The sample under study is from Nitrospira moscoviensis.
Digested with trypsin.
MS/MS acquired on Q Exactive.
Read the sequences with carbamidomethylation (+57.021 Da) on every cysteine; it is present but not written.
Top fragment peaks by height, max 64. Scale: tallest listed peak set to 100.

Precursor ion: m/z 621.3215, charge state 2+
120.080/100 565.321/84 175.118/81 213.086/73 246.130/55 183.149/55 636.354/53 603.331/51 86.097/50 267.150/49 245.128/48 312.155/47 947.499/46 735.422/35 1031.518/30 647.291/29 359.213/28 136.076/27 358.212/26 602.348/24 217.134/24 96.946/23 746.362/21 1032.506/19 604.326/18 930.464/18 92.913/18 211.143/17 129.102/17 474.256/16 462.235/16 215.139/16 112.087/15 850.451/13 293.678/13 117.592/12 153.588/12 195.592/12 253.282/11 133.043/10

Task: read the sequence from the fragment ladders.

The 2+ precursor ion, m/z 621.3215, has neutral mass 1240.628 Da.

From the C-terminus, the y series, with water plus one proton (19.018) as its origin:
y1 175.118: +156.100 = R
y(n) 565.321: +390.203 = a stretch of undetermined residues
y(n) 636.354: +71.033 = A
y(n) 735.422: +99.068 = V
y(n) 850.451: +115.029 = D
y(n) 947.499: +97.048 = P
What remains between the final y ion and the whole peptide (MH+)? 294.14 = tentatively F + F

These singly charged ions give only part of the sequence: (294.14 Da)PDVA(390.203 Da)R.

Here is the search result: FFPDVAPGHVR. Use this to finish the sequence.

294.14 = FF (calculated 294.137)
390.203 = PGHV (calculated 390.202)
Calculated mass 1240.635 Da; observed 1240.628 Da.

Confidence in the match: 99%
Matched peaks: 112.087 [imm R-17] | 120.080 [imm F] | 175.118 [y1] | 267.150 [a2] | 312.155 [internal PDV] | 474.256 [y9^2+] | 565.321 [y5] | 636.354 [y6] | 735.422 [y7] | 850.451 [y8] | 930.464 [y9-17] | 947.499 [y9]